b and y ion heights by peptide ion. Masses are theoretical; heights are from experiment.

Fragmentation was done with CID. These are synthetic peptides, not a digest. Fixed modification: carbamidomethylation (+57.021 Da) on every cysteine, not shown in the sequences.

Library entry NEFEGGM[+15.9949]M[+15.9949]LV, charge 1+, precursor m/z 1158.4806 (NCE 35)
378.206, 3 (y3); 391.161, 3 (b3); 520.204, 22 (b4); 525.241, 8 (y4); 577.225, 1 (b5); 582.263, 7 (y5);
634.247, 3 (b6); 639.284, 36 (y6); 768.327, 24 (y7); 781.282, 16 (b7); 915.395, 73 (y8); 928.318, 34 (b8);
1041.402, 100 (b9); 1044.438, 10 (y9)

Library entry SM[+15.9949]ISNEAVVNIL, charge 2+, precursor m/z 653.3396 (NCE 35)
235.075, 4 (b2); 245.186, 17 (y2); 348.159, 7 (b3); 359.229, 36 (y3); 435.191, 5 (b4); 458.297, 78 (y4);
549.234, 6 (b5); 557.366, 30 (y5); 628.403, 20 (y6); 678.276, 16 (b6); 749.313, 24 (b7); 757.445, 8 (y7);
848.382, 100 (b8); 871.488, 4 (y8); 947.450, 100 (b9); 958.520, 9 (y9); 1061.493, 58 (b10); 1071.604, 1 (y10);
1174.577, 4 (b11)

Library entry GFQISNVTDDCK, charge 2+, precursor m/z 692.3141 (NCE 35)
205.097, 1 (b2); 307.143, 4 (y2); 333.156, 11 (b3); 369.160, 1 (y6 2+); 422.170, 5 (y3); 426.182, 1 (y7 2+);
446.240, 6 (b4); 469.698, 1 (y8 2+); 526.240, 1 (y9 2+); 533.272, 5 (b5); 537.197, 100 (y4); 590.269, 9 (y10 2+);
638.245, 20 (y5); 647.315, 1 (b6); 663.803, 1 (y11 2+); 737.313, 4 (y6); 746.383, 8 (b7); 847.431, 5 (b8);
851.356, 10 (y7); 938.388, 28 (y8); 962.458, 3 (b9); 1051.472, 13 (y9); 1077.485, 3 (b10); 1179.531, 1 (y10);
1237.515, 2 (b11)

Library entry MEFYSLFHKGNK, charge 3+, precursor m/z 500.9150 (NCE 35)
147.113, 1 (y1); 223.640, 1 (y4 2+); 261.090, 33 (b2); 261.156, 33 (y2); 292.169, 1 (y5 2+); 318.177, 2 (y3);
365.703, 2 (y6 2+); 408.159, 8 (b3); 422.245, 2 (y7 2+); 446.272, 2 (y4); 465.761, 12 (y8 2+); 528.236, 1 (b8 2+);
547.293, 16 (y9 2+); 571.222, 1 (b4); 583.331, 2 (y5); 592.284, 1 (b9 2+); 658.254, 1 (b5); 677.816, 6 (b11 2+);
685.349, 100 (y11 2+); 730.399, 2 (y6); 771.338, 1 (b6); 843.484, 1 (y7); 918.407, 1 (b7); 930.516, 1 (y8);
1055.465, 1 (b8); 1093.579, 1 (y9)

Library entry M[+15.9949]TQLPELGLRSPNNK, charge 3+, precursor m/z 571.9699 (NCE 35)
188.103, 1 (y3 2+); 249.090, 4 (b2); 261.156, 1 (y2); 358.196, 1 (y6 2+); 375.199, 1 (y3); 377.149, 5 (b3);
414.738, 1 (y7 2+); 443.249, 2 (y8 2+); 472.251, 6 (y4); 490.233, 8 (b4); 499.791, 14 (y9 2+); 559.283, 1 (y5);
564.312, 1 (y10 2+); 578.313, 1 (b10 2+); 587.286, 1 (b5); 612.838, 100 (y11 2+); 621.829, 1 (b11 2+); 669.380, 26 (y12 2+);
670.356, 18 (b12 2+); 715.385, 1 (y6); 716.328, 1 (b6); 727.377, 2 (b13 2+); 733.410, 39 (y13 2+); 783.934, 9 (y14 2+);
784.398, 9 (b14 2+); 828.469, 1 (y7); 829.412, 1 (b7); 885.490, 1 (y8); 886.434, 1 (b8); 998.574, 1 (y9);
999.518, 1 (b9); 1224.670, 1 (y11)

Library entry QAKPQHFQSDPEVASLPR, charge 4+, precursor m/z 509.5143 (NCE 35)
175.119, 1 (y1); 193.132, 1 (y3 2+); 200.103, 1 (b2); 236.648, 1 (y4 2+); 272.166, 23 (y5 2+); 272.172, 23 (y2);
277.158, 1 (b5 2+); 279.817, 1 (b7 3+); 321.700, 8 (y6 2+); 322.503, 1 (b8 3+); 328.198, 1 (b3); 345.688, 1 (b6 2+);
385.256, 8 (y3); 386.222, 2 (y7 2+); 389.856, 1 (b10 3+); 419.222, 1 (b7 2+); 422.207, 2 (b11 3+); 425.251, 1 (b4);
434.748, 1 (y8 2+); 465.221, 13 (b12 3+); 472.288, 48 (y4); 483.251, 3 (b8 2+); 492.261, 7 (y9 2+); 494.916, 1 (y13 3+);
498.244, 56 (b13 3+); 521.923, 40 (b14 3+); 543.325, 30 (y5); 550.934, 12 (b15 3+); 553.309, 1 (b5); 569.953, 1 (y15 3+);
584.281, 7 (b10 2+); 588.629, 5 (b16 3+); 599.807, 1 (y11 2+); 632.807, 5 (b11 2+); 636.331, 1 (y17 3+); 642.393, 4 (y6);
673.341, 1 (y12 2+); 697.328, 100 (b12 2+); 746.863, 65 (b13 2+); 771.436, 1 (y7); 782.381, 3 (b14 2+); 805.900, 1 (y14 2+);
825.897, 1 (b15 2+); 837.437, 1 (b7); 854.426, 1 (y15 2+); 868.489, 1 (y8); 1167.554, 1 (b10)

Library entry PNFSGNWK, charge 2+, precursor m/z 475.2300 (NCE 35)
147.113, 4 (y1); 212.103, 38 (b2); 252.632, 1 (y4 2+); 296.148, 6 (y5 2+); 333.192, 8 (y2); 359.171, 21 (b3);
369.682, 1 (y6 2+); 426.704, 2 (y7 2+); 447.235, 19 (y3); 503.225, 3 (b5); 504.257, 26 (y4); 591.289, 49 (y5);
617.268, 3 (b6); 738.357, 100 (y6); 803.347, 7 (b7); 852.400, 36 (y7)

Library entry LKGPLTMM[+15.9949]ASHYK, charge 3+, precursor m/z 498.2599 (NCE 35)
147.113, 1 (y1); 224.121, 1 (y3 2+); 242.186, 8 (b2); 255.176, 1 (b5 2+); 299.208, 1 (b3); 303.156, 1 (y5 2+);
305.700, 1 (b6 2+); 310.176, 4 (y2); 371.220, 1 (b7 2+); 376.673, 2 (y6 2+); 396.261, 1 (b4); 442.194, 3 (y7 2+);
444.738, 1 (b8 2+); 447.235, 2 (y3); 480.256, 8 (b9 2+); 492.717, 7 (y8 2+); 509.345, 2 (b5); 523.772, 1 (b10 2+);
534.267, 3 (y4); 549.260, 1 (y9 2+); 592.302, 4 (b11 2+); 597.786, 4 (y10 2+); 605.304, 5 (y5); 610.392, 3 (b6);
626.297, 100 (y11 2+); 673.833, 4 (b12 2+); 690.344, 11 (y12 2+); 741.433, 1 (b7); 752.340, 6 (y6); 883.380, 1 (y7);
888.468, 1 (b8); 984.428, 1 (y8); 1046.537, 1 (b10); 1097.512, 1 (y9); 1183.596, 1 (b11); 1194.565, 1 (y10);
1251.586, 1 (y11)